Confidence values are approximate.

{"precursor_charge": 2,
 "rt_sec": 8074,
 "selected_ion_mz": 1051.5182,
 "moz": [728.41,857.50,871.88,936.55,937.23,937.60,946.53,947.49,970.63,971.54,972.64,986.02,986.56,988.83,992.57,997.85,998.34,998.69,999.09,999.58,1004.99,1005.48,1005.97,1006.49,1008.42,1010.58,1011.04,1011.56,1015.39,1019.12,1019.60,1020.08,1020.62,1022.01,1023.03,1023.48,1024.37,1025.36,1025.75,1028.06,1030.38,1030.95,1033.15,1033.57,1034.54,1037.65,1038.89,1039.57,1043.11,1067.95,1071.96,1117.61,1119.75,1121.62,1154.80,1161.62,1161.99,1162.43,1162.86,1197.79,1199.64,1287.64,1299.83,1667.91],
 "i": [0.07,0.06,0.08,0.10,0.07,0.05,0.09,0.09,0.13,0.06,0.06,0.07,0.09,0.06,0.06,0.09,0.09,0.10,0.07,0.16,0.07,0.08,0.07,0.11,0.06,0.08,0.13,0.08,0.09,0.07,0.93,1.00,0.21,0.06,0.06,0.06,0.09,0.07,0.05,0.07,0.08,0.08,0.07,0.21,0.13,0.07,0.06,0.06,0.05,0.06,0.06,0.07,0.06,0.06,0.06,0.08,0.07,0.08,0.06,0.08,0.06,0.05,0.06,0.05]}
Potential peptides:
1. (itraq8)-MYEQEM(ox)IAIEAAINR - 85%
Modifications: an iTRAQ 8-plex tag on the N-terminus and oxidation on M6
Molecular formula: C83[13C]7H148N23[15N]O29S2
Calculated mass: 2101.0491 Da
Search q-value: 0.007
Source protein: Phosphatidylinositol 4,5-bisphosphate 3-kinase catalytic subunit beta isoform (Pik3cb, Q8BTI9)
Residues: 286-300
Stretches of unproven order: M1-E3, Q4-E5, A8-R15
Fragment ions:
728.41: b(3)
857.50: y(8)
970.63: y(9)
971.54: y(9) isotope
1117.61: y(10)

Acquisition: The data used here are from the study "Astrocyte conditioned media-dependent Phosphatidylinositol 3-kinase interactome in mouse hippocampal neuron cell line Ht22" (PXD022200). The material is from Mus musculus. The study asks which proteins bind neuronal PI3K in response to astrocyte-secreted signals. Light formalin crosslinking, p85 PI3K immunoprecipitation, urea denaturation, TCEP/4-vinylpyridine, trypsin digest, iTRAQ 8plex, pooled; C18 pH 2 cleanup plus high-pH RP fractions; 260-min nano-LC C18, Orbitrap Fusion SPS-MS3 reporter quantification. Recorded for this sample: strain: Ht22; material: cells; extract: PI3K p85 immunoprecipitate; mixed channels: astrocyte conditioned media x3, cell-free media x3, blocking-peptide negative control. Proteins were proteolysed with trypsin. The fragmentation method was CID, and the measurements were made on Orbitrap Fusion. Fragment tolerance: 0.5 m/z.